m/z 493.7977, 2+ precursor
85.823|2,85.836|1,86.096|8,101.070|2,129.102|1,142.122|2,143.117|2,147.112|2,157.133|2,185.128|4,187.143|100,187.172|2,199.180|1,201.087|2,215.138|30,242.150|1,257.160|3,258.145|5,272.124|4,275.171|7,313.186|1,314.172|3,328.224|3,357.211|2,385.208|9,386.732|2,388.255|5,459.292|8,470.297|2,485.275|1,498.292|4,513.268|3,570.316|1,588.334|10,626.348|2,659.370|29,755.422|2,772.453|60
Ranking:
#1 TIIAEALQK (0.99)
PTMs: none
Molecular formula: C44H79N11O14
Explained intensity: 92%
Bond coverage: 7 of 8
Order taken from the database: T1-I2
Fragment matches: 86.096 imm L/I; 101.070 imm Q; 129.102 y1-H2O; 147.112 y1; 157.133 int IA-CO; 185.128 int IA; 187.143 a2; 201.087 int AE; 215.138 b2; 242.150 int LQ; 257.160 y2-H2O; 258.145 y2-NH3; 272.124 int AEA; 275.171 y2; 313.186 int ALQ; 314.172 int IAE; 328.224 b3; 385.208 int IAEA; 386.732 y7++; 388.255 y3; 459.292 y4; 588.334 y5; 659.370 y6; 755.422 y7-NH3; 772.453 y7

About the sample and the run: Experimental condition: organism: Saccharomyces cerevisiae. The digesting enzyme was trypsin. Acquired with HCD fragmentation.